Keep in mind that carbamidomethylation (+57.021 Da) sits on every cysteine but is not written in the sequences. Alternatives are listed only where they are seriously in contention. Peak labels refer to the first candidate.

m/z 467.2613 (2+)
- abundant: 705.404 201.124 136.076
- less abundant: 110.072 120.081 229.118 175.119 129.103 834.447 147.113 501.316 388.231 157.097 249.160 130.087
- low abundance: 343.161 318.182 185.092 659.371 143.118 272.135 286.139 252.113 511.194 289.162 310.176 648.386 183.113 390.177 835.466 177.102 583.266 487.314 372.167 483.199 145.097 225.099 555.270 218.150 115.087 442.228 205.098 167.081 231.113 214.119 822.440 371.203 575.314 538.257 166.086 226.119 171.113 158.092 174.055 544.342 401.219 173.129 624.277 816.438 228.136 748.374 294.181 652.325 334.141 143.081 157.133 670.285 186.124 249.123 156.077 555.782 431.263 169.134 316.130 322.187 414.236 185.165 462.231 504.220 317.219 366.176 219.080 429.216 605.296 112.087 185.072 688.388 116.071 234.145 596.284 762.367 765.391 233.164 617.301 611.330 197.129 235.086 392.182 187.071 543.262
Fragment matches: 175.119 -> y1, 289.162 -> y2, 388.231 -> y3, 501.316 -> y4, 648.386 -> y5, 705.404 -> y6, 834.447 -> y7, 229.118 -> b2, 286.139 -> b3, 158.092 -> y1-NH3, 272.135 -> y2-NH3, 371.203 -> y3-NH3, 816.438 -> y7-H2O, 201.124 -> a2, 316.130 -> int EGF-H2O, 318.182 -> int GFL, 334.141 -> int EGF, 112.087 -> immonium R-NH3, 120.081 -> immonium F
Best candidate: VEGFLVNR
How sure: near certain
Monoisotopic mass: 932.5080 Da | Precursor error: +0.1 ppm | Cleavages seen: 7 of 7 | Order taken from the database: none

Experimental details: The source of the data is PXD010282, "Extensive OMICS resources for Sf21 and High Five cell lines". Species in the dataset: Spodoptera frugiperda and Trichoplusia ni. Sample conditions: strain: Sf21; material: cells; extract: tryptic peptides, high pH reversed-phase prefractionated; method: MaxQuant Andromeda peak list, HCD FTMS. Protein digestion was performed with trypsin. Processing: isotope clusters collapsed and converted to charge 1; other peaks left as measured.